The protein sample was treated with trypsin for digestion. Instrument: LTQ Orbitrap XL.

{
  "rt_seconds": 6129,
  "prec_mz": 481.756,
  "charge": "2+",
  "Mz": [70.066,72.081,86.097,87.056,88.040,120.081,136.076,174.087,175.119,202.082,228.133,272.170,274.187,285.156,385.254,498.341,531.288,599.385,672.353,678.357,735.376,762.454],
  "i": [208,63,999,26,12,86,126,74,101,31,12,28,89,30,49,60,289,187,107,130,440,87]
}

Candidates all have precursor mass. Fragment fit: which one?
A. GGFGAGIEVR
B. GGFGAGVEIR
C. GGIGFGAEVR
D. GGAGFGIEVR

Answer: C
Tally of matched b and y ions: 2 for A, 1 for B, 7 for C and 2 for D.

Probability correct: 99%
Ion assignments:
Imm-V: 72.081
Imm-L/I: 86.097
a2: 87.056
Imm-F: 120.081
y1: 175.119
b3: 228.133
y2: 274.187
b4: 285.156
y5: 531.288
y6: 678.357
y7: 735.376
Probably co-isolated: NSYTILPR (2+, m/z 482.27): b2 202.082, y2 272.170, y3 385.254, y4 498.341, y5 599.385, y6 762.454